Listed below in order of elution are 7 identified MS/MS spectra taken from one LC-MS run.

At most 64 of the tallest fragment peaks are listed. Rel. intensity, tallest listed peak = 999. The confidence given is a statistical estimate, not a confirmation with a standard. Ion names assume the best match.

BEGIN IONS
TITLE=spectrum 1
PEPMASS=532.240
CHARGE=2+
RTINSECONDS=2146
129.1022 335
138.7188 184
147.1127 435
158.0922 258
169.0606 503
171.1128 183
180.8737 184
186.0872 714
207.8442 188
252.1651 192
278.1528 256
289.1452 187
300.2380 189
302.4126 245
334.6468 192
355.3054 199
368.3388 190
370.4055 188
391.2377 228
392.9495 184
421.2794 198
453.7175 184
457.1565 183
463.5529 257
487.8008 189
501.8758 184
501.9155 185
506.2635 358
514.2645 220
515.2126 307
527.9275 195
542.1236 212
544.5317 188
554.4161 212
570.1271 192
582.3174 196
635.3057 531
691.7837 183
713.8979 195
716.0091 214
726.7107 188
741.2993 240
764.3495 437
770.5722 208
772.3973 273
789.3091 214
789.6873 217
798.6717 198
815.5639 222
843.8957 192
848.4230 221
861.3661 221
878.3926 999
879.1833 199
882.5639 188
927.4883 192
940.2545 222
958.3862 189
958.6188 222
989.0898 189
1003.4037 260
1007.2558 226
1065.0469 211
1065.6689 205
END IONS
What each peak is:
147.11  y1
278.15  y2
391.24  y3
506.26  y4
635.31  y5
764.35  y6
878.39  y7
186.09  b2
129.10  y1-H2O
861.37  y7-NH3
169.06  b2-NH3
158.09  a2
Leading candidate: ANNEEDLMK - high, 99%
Mods: none | Matched intensity: 33% | Precursor neutral mass: 1062.465 Da

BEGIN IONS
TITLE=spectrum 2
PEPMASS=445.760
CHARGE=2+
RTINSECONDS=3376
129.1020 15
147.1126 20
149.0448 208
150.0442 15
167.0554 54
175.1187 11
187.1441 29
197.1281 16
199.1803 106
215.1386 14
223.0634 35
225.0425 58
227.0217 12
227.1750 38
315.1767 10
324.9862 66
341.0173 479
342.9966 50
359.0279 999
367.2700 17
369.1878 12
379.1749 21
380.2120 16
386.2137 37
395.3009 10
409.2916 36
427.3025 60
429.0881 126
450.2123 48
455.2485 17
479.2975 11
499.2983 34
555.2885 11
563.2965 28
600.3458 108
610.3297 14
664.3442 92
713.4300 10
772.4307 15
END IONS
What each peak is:
175.12  y1
379.17  y3
450.21  y4
563.30  y5
664.34  y6
227.18  b2
315.18  y3-CH4SO
386.21  y4-CH4SO
499.30  y5-CH4SO
600.35  y6-CH4SO
713.43  y7-CH4SO
380.21  y7-H2O++
199.18  a2
Leading candidate: LLTLAGM[Oxidation]R - fairly high, 90%
Mods: oxidation on M7 | Matched intensity: 19% | Precursor neutral mass: 889.505 Da

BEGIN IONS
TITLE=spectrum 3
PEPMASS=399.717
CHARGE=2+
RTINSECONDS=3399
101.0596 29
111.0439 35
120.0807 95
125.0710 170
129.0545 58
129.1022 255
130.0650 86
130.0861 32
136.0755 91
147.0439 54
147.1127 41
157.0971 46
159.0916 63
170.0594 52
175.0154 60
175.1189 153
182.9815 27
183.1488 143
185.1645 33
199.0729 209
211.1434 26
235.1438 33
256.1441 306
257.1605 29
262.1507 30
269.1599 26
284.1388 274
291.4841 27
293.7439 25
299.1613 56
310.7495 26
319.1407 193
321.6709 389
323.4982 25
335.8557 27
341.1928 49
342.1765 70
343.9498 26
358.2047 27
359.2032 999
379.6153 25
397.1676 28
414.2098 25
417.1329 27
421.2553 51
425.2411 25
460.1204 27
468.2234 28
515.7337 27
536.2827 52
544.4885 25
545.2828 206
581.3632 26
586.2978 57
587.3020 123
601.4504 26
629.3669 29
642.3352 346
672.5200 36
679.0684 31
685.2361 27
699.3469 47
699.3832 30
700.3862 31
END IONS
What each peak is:
175.12  y1
262.15  y2
359.20  y3
545.28  y4
642.34  y5
321.67  y5++
157.10  b2
341.19  y3-H2O
342.18  y3-NH3
129.10  a2
256.14  int. PW-CO
284.14  int. PW
468.22  int. PWPS
159.09  imm. W
Leading candidate: GVPWPSR - high, 99%
Mods: none | Matched intensity: 56% | Precursor neutral mass: 797.419 Da

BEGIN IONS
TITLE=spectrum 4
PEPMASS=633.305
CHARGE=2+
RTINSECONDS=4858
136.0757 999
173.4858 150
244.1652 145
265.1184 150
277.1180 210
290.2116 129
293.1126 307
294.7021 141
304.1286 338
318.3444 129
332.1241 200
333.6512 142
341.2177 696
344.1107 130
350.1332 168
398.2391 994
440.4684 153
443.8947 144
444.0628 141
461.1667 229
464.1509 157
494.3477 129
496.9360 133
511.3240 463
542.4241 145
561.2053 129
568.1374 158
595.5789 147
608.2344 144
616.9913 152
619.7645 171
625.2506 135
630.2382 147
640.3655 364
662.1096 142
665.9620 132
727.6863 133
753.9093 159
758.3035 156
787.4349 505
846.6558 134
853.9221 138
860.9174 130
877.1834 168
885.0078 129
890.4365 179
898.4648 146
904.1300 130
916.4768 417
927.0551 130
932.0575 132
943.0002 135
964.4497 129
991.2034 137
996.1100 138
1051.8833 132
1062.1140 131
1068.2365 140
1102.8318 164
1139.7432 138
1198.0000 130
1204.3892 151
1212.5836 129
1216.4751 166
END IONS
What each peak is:
244.17  y2
341.22  y3
398.24  y4
511.32  y5
640.37  y6
787.43  y7
916.48  y8
350.13  b3
898.46  y8-H2O
332.12  b3-H2O
461.17  b4-H2O
608.23  b5-H2O
265.12  int. YE-CO
277.12  int. EF
293.11  int. YE
136.08  imm. Y
Leading candidate: EGYEFEIGPPK - high, 99%
Mods: none | Matched intensity: 47% | Precursor neutral mass: 1264.595 Da

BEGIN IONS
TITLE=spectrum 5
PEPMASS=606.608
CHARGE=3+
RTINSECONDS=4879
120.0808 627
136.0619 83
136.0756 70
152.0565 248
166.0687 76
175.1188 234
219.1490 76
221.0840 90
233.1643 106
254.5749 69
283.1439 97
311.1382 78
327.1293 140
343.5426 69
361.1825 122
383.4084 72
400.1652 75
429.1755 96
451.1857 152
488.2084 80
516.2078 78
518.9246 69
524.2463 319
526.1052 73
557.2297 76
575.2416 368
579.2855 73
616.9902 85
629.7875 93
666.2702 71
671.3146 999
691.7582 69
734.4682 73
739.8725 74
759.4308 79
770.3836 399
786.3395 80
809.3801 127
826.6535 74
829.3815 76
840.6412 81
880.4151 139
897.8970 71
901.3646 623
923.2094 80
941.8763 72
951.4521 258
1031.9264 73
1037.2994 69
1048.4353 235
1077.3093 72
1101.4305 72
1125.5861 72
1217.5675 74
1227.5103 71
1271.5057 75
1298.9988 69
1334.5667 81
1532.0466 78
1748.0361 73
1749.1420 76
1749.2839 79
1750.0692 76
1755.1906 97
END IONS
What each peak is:
175.12  y1
361.18  y3
524.25  y4
671.31  y5
770.38  y6
488.21  b4
575.24  b5
786.34  b7
901.36  b8
451.19  b8++
1048.44  b9
557.23  b5-H2O
516.21  b9-NH3++
283.14  int. FY-CO
311.14  int. FY
327.13  int. PND
120.08  imm. F
136.08  imm. Y
Leading candidate: DRDTSPNDFVFYADR - high, 99%
Mods: none | Matched intensity: 54% | Precursor neutral mass: 1816.802 Da

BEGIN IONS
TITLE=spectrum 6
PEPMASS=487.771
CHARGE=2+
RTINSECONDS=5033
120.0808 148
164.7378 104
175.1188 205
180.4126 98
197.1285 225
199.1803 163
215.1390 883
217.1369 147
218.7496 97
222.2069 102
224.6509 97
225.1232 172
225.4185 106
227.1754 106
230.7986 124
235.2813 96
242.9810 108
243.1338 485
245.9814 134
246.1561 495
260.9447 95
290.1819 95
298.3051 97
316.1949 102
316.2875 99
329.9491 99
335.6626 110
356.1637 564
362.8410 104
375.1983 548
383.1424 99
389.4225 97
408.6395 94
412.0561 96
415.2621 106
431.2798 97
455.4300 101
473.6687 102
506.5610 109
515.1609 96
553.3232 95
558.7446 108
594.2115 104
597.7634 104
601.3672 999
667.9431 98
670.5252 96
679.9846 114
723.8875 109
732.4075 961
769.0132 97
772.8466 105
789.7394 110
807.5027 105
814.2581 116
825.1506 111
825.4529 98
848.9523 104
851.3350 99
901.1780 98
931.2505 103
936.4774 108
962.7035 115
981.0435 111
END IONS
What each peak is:
175.12  y1
246.16  y2
375.20  y3
601.37  y5
732.41  y6
243.13  b2
225.12  b2-H2O
356.16  b3-H2O
215.14  a2
199.18  int. LL-CO
227.18  int. LL
Leading candidate: ELMLLEAR - high, 99%
Mods: none | Matched intensity: 50% | Precursor neutral mass: 973.527 Da

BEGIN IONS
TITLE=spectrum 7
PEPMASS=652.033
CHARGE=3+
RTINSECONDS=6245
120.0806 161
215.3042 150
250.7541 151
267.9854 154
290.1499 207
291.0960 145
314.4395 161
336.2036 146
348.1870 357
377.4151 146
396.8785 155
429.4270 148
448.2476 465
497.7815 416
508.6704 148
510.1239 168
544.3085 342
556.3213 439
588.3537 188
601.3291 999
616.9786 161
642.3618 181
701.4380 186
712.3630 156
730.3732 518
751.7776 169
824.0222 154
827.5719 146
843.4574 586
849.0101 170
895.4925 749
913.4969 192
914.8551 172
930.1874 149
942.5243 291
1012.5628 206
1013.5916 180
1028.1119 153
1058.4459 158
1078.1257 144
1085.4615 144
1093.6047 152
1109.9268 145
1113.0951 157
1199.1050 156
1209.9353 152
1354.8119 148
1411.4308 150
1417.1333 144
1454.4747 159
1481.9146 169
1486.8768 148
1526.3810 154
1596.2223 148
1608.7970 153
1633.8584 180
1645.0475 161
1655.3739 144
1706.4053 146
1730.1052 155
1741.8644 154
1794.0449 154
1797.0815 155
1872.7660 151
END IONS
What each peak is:
348.19  y4
544.31  y6
601.33  y7
730.37  y8
843.46  y9
942.52  y10
913.50  b9
1012.56  b10
556.32  b11++
712.36  y8-H2O
895.49  b9-H2O
448.25  b9-H2O++
497.78  b10-H2O++
Leading candidate: ASDKTPLLSVVLEGPVGSGK - fairly high, 90%
Mods: none | Matched intensity: 42% | Precursor neutral mass: 1953.077 Da

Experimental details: The sample was sourced from Chlamydomonas reinhardtii. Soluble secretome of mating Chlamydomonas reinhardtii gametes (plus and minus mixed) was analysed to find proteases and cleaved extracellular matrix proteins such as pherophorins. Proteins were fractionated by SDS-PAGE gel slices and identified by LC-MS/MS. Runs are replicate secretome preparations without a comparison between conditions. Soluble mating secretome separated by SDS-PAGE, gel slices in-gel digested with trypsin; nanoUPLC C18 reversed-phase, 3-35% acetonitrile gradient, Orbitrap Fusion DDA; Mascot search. Sample conditions: material: soluble secretome of mating gametes; extract: SDS-PAGE gel slice, tryptic digest. Digested with trypsin. Note that the instrument was Orbitrap Fusion.